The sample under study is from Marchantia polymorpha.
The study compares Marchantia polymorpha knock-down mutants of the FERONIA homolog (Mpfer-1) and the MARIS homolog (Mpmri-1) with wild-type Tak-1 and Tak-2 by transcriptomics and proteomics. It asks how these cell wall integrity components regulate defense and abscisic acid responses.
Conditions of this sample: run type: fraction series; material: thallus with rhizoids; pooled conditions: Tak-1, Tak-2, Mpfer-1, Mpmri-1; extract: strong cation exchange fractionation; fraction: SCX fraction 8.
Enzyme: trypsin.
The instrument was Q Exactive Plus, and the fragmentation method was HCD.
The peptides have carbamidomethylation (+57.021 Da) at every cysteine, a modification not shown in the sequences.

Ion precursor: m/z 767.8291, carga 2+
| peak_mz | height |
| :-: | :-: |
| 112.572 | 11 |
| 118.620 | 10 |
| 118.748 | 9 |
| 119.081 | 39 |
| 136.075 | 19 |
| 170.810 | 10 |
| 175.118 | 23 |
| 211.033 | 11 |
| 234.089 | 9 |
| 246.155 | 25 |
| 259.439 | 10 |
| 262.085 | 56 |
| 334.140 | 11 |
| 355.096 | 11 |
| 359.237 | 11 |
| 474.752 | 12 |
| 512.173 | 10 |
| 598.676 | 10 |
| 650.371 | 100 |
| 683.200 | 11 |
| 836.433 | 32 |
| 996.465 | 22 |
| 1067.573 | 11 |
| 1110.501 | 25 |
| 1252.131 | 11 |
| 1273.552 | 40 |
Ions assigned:
* 136.075 = Y immonium
* 175.118 = y1
* 234.089 = a2
* 246.155 = y2
* 262.085 = b2
* 359.237 = y3
* 650.371 = y6
* 836.433 = y8
* 996.465 = y9
* 1110.501 = y10
Likeliest peptide: TCYNCGEPGHIAR
Match probability: 0.99
Modified residues: only the fixed ones; Theoretical neutral mass: 1533.6453 Da; Precursor mass error: -1.1 ppm; Intensity explained: 59%; Cleavages seen: 8 of 12; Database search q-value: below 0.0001; Order taken from the database: T1-C2, G6-E7, P8-H10